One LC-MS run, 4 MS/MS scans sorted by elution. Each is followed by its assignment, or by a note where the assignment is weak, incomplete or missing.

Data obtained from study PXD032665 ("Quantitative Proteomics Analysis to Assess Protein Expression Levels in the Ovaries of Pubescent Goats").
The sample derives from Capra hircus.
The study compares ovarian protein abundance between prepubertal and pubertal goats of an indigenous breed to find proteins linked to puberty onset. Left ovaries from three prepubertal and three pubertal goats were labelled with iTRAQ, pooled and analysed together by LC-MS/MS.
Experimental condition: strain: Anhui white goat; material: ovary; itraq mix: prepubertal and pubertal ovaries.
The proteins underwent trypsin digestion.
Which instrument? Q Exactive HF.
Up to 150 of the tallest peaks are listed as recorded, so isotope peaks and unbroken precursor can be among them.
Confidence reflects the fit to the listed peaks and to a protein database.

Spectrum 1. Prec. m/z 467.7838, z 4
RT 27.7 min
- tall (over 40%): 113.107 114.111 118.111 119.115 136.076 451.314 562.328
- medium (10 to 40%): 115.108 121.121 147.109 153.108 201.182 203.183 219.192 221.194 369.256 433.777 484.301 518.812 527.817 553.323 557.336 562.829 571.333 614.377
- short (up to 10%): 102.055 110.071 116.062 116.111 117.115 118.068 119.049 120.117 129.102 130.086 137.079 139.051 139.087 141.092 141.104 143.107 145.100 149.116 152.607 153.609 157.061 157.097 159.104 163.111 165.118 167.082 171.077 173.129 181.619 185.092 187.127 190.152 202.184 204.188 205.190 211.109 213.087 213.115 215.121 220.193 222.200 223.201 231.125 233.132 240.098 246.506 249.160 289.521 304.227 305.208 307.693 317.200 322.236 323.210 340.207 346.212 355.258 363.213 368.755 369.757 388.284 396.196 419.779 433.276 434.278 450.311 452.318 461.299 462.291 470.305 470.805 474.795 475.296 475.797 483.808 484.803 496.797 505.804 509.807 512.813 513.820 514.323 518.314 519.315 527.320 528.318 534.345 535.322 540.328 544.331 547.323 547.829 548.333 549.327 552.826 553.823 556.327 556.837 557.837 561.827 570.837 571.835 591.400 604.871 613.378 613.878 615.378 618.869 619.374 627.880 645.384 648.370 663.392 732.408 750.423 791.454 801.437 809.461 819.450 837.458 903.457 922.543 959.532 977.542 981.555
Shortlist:
1. (itraq8)-K(itraq8)ETSSLYK(itraq8) 99%
Bonds covered: 7 of 7
Peaks accounted for: 102.055 (E immonium), 113.107 (reporter), 114.111 (reporter), 115.108 (reporter), 116.111 (reporter), 117.115 (reporter), 118.111 (reporter), 119.115 (reporter), 120.117 (reporter), 121.121 (reporter), 136.076 (Y immonium), 137.079 (Y immonium isotope), 305.208 (tag ion), 307.693 (y2^2), 369.256 (b1^2), 369.757 (b1^2 isotope), 433.777 (b2^2), 434.278 (b2^2 isotope), 451.314 (y1), 452.318 (y1 isotope), 475.296 (b3-18^2), 475.797 (b3-18^2 isotope), 484.301 (b3^2), 484.803 (b3^2 isotope), 518.812 (b4-18^2), 519.315 (b4-18^2 isotope), 527.817 (b4^2), 528.318 (b4^2 isotope), 562.328 (b5-18^2), 562.829 (b5-18^2 isotope), 571.333 (b5^2), 571.835 (b5^2 isotope), 614.377 (y2), 615.378 (y2 isotope), 618.869 (b6-18^2), 619.374 (b6-18^2 isotope), 627.880 (b6^2)

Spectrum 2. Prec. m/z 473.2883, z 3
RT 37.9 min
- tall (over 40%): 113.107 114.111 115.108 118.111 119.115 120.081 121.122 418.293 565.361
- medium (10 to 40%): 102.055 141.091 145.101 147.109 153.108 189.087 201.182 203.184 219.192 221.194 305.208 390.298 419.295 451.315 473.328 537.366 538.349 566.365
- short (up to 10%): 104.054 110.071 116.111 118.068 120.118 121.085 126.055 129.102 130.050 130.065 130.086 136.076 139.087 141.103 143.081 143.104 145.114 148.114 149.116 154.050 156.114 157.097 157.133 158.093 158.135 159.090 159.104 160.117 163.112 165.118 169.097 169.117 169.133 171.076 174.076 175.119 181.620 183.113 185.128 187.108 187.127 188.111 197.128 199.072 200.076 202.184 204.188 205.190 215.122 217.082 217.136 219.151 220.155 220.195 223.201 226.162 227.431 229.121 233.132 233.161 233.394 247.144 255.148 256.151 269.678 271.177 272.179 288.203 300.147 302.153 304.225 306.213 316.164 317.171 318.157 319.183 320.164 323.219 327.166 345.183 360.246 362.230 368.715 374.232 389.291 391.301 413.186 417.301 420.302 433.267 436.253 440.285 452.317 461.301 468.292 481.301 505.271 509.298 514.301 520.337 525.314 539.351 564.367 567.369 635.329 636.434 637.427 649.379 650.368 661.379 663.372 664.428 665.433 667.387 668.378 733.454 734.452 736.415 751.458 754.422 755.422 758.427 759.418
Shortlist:
1. (itraq8)-LFVSESK(itraq8) 65%
2. (itraq8)-IFVSESK(itraq8) 35%
Peaks accounted for for the leading candidate: 102.055 (E immonium), 113.107 (reporter), 114.111 (reporter), 115.108 (reporter), 116.111 (reporter), 118.111 (reporter), 119.115 (reporter), 120.118 (reporter), 121.122 (reporter), 226.162 (y1^2), 269.678 (y2^2), 305.208 (tag ion), 306.213 (tag ion isotope), 390.298 (a1), 391.301 (a1 isotope), 418.293 (b1), 419.295 (b1 isotope), 420.302 (b1 2nd isotope), 451.315 (y1), 452.317 (y1 isotope), 520.337 (y2-18), 537.366 (a2), 538.349 (y2), 539.351 (y2 isotope), 565.361 (b2), 566.365 (b2 isotope), 567.369 (b2 2nd isotope), 636.434 (a3), 649.379 (y3-18), 650.368 (y3-17), 664.428 (b3), 665.433 (b3 isotope), 667.387 (y3), 733.454 (b4-18), 734.452 (b4-18 isotope), 736.415 (y4-18), 751.458 (b4), 754.422 (y4), 755.422 (y4 isotope)

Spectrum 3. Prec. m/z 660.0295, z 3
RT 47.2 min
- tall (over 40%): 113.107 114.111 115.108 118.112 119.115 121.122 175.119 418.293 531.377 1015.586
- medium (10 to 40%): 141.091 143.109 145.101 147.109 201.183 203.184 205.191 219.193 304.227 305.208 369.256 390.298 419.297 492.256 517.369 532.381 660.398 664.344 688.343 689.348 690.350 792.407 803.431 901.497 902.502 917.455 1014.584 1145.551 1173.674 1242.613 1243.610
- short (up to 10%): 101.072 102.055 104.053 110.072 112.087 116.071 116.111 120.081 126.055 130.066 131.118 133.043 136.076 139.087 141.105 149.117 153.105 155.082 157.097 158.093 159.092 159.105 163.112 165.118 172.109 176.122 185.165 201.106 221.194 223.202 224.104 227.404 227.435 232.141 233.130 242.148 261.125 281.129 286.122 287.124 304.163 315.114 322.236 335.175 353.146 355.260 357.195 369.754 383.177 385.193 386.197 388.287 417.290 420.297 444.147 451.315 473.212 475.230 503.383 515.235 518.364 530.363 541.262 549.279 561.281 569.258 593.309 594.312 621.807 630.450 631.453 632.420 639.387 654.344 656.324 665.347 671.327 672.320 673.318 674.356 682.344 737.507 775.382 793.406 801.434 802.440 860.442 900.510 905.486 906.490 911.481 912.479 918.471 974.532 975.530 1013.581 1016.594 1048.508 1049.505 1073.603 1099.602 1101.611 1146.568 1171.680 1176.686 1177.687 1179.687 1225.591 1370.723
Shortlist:
1. (itraq8)-LIPGC(cam)EVIQATPYGR 99%
Bonds covered: 10 of 14
Peaks accounted for: 101.072 (Q immonium), 102.055 (E immonium), 112.087 (R-17 immonium), 113.107 (reporter), 114.111 (reporter), 115.108 (reporter), 116.111 (reporter), 118.112 (reporter), 119.115 (reporter), 121.122 (reporter), 133.043 (C(cam) immonium), 136.076 (Y immonium), 158.093 (y1-17), 175.119 (y1), 176.122 (y1 isotope), 232.141 (y2), 315.114 (int. PGC(cam)), 390.298 (a1), 418.293 (b1), 419.297 (b1 isotope), 420.297 (b1 2nd isotope), 475.230 (y4-17), 492.256 (y4), 503.383 (a2), 531.377 (b2), 532.381 (b2 isotope), 593.309 (y5), 594.312 (y5 isotope), 664.344 (y6), 665.347 (y6 isotope), 775.382 (y7-17), 792.407 (y7), 793.406 (y7 isotope), 905.486 (y8), 906.490 (y8 isotope), 974.532 (b6), 975.530 (b6 isotope), 1073.603 (b7)
Probably mixed in: (itraq8)-K(itraq8)PPMGWLAWER (3+, m/z 660.38): 304.163 (y2), 561.281 (y4), 860.442 (y6), 1048.508 (y8), 1145.551 (y9), 1242.613 (y10)

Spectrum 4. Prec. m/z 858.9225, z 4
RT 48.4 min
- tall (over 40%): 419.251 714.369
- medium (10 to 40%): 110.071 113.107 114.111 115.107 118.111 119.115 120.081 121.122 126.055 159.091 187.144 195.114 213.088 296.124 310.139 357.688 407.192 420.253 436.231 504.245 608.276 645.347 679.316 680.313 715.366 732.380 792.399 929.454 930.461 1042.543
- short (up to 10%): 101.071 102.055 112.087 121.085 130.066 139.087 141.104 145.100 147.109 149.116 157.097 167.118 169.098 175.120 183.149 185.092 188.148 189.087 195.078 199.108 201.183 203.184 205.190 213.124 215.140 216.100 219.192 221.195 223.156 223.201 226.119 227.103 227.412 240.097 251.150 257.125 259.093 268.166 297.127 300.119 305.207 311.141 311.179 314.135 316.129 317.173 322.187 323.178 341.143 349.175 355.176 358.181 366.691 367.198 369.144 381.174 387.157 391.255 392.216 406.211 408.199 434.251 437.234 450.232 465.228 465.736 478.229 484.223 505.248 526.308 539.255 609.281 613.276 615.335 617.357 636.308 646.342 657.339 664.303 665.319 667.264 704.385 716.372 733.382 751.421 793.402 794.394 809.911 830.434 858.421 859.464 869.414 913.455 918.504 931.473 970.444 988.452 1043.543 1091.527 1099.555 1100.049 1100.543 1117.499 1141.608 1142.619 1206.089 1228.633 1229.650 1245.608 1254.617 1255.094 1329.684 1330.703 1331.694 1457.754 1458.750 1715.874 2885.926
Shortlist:
1. (itraq8)-NPESPPPPDPAWEEQQTSVLHLAGDNFR 99%
Bonds covered: 16 of 27
Peaks accounted for: 101.071 (Q immonium), 102.055 (E immonium), 110.071 (H immonium), 112.087 (R-17 immonium), 113.107 (reporter), 114.111 (reporter), 115.107 (reporter), 118.111 (reporter), 119.115 (reporter), 121.122 (reporter), 157.097 (int. SP-28), 159.091 (W immonium), 167.118 (int. PP-28), 169.098 (int. PA), 175.120 (y1), 185.092 (int. SP), 189.087 (int. TS), 195.114 (int. PP), 199.108 (int. PE-28), 213.088 (int. PD), 223.156 (int. LH-28), 227.103 (int. PE), 251.150 (int. LH), 257.125 (int. QQ), 259.093 (int. EE), 296.124 (y5-17^2), 310.139 (int. PPD), 311.141 (int. PPD isotope), 314.135 (int. PES), 316.129 (int. WE), 322.187 (y2), 355.176 (int. PAW), 381.174 (int. PDPA), 391.255 (a1), 407.192 (int. PPPD), 408.199 (int. PPPD isotope), 419.251 (b1), 420.253 (b1 isotope), 436.231 (y3), 437.234 (y3 isotope), 465.228 (y8^2), 478.229 (int. PPDPA), 504.245 (int. PPPPD), 505.248 (int. PPPPD isotope), 608.276 (y5), 609.281 (y5 isotope), 617.357 (a3), 645.347 (b3), 664.303 (int. PPDPAW), 679.316 (y6), 680.313 (y6 isotope), 704.385 (a4), 714.369 (b4-18), 715.366 (b4-18 isotope), 716.372 (b4-18 2nd isotope), 732.380 (b4), 733.382 (b4 isotope), 792.399 (y7), 793.402 (y7 isotope), 913.455 (y16-18^2), 929.454 (y8), 930.461 (y8 isotope), 1042.543 (y9), 1043.543 (y9 isotope), 1099.555 (y19^2), 1100.049 (y19^2 isotope), 1100.543 (y19^2 2nd isotope), 1141.608 (y10), 1142.619 (y10 isotope), 1228.633 (y11), 1245.608 (y22-17^2), 1329.684 (y12), 1457.754 (y13), 1458.750 (y13 isotope)